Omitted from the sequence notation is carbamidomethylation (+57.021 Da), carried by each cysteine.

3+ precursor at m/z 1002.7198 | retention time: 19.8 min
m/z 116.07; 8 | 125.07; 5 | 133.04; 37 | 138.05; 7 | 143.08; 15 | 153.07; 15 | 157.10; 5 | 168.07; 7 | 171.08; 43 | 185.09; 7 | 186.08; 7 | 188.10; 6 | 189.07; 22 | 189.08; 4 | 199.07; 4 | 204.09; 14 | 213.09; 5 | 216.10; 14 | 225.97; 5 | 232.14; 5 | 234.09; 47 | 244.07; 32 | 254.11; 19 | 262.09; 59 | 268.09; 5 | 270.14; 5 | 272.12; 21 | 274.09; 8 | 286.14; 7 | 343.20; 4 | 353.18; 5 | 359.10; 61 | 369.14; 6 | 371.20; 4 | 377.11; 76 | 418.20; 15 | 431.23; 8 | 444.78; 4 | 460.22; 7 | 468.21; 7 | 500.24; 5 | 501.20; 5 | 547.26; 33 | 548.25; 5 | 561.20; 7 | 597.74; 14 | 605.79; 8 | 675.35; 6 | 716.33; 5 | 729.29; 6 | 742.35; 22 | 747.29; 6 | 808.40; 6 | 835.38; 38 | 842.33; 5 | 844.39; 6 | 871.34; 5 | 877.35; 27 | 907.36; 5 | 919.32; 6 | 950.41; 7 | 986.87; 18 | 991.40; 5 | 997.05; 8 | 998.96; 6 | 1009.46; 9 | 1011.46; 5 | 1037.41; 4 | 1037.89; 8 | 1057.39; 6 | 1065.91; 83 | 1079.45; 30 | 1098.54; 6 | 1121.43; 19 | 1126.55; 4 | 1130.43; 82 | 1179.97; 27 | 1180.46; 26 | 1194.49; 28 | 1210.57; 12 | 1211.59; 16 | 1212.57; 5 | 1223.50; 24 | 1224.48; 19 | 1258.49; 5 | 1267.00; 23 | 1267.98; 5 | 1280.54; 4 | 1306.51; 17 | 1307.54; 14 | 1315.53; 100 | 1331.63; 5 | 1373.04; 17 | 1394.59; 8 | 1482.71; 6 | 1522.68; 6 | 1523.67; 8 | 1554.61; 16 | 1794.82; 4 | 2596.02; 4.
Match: CTDPSSVEGTCEECSIDEDCKSNNGR
Assignment confidence: secure, 99%
Formula: C112H180N36O53S4
Monoisotopic mass: 3005.1379 Da
Error: -0.1 ppm
Bonds covered: 20 of 25
Source protein: Uromodulin (UMOD, P07911)
Protein positions: 287-312
Organism: Homo sapiens
Neutral mass: 3005.138 Da
Stretches of unproven order: C1-T2, C11-E12, S15-I16, G25-R26
Peak annotations: {"133.04": "a1", "157.10": "internal PS-CO", "185.09": "internal PS", "213.09": "internal DP", "232.14": "y2", "234.09": "a2", "244.07": "b2-H2O", "254.11": "internal PSS-H2O", "262.09": "b2", "272.12": "internal PSS", "286.14": "internal VEG", "359.10": "b3-H2O", "377.11": "b3", "418.20": "y7²⁺", "460.22": "y4", "547.26": "y5", "561.20": "b5", "597.74": "y10²⁺", "675.35": "y6", "729.29": "b7-H2O", "747.29": "b7", "835.38": "y7", "842.33": "y14²⁺", "877.35": "y23³⁺", "950.41": "y8", "986.87": "y16²⁺", "997.05": "precursor-NH3³⁺", "1037.41": "y17²⁺", "1057.39": "y18-NH3²⁺", "1065.91": "y18²⁺", "1079.45": "y9", "1121.43": "y19-H2O²⁺", "1130.43": "y19²⁺", "1179.97": "y20²⁺", "1194.49": "y10", "1223.50": "y21²⁺", "1258.49": "y22-NH3²⁺", "1267.00": "y22²⁺", "1306.51": "y23-H2O²⁺", "1315.53": "y23²⁺", "1373.04": "y24²⁺", "1394.59": "y12", "1554.61": "y13"}

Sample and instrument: Taxonomy: Homo sapiens. Conditions of this sample: material: urine; clinical group: healthy; extract: protein fraction (ultrafiltration retentate, digested); fraction: fraction 3-5; method: LC-MS/MS, Q Exactive. Fragmentation technique: HCD.